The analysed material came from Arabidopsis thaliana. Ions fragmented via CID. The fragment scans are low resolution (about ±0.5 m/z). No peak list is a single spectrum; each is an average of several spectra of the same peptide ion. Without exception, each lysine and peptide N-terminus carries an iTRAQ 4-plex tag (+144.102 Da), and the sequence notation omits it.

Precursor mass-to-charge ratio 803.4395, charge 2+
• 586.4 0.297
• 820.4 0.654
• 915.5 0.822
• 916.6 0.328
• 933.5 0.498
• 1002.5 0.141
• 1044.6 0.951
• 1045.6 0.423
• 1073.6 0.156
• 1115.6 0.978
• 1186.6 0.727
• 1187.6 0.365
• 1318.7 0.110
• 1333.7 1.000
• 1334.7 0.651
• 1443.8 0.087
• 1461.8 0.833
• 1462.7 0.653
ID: QFAAEEISAQVLR
Confidence in the match: 99%
Monoisotopic mass: 1604.8644 Da | Intensity explained: 84% | Bonds covered: 9 of 12 | Order not shown by the fragments: A9-V11, L12-R13
Peak identities:
• 586.4 0.297 = y5
• 820.4 0.654 = b6
• 915.5 0.822 = y8
• 916.6 0.328 = y8+i
• 933.5 0.498 = b7
• 1002.5 0.141 = b8-H2O
• 1044.6 0.951 = y9
• 1045.6 0.423 = y9+i
• 1073.6 0.156 = b9-H2O
• 1115.6 0.978 = y10
• 1186.6 0.727 = y11
• 1187.6 0.365 = y11+i
• 1318.7 0.110 = b11
• 1333.7 1.000 = y12
• 1334.7 0.651 = y12+i
• 1443.8 0.087 = none
• 1461.8 0.833 = none
• 1462.7 0.653 = none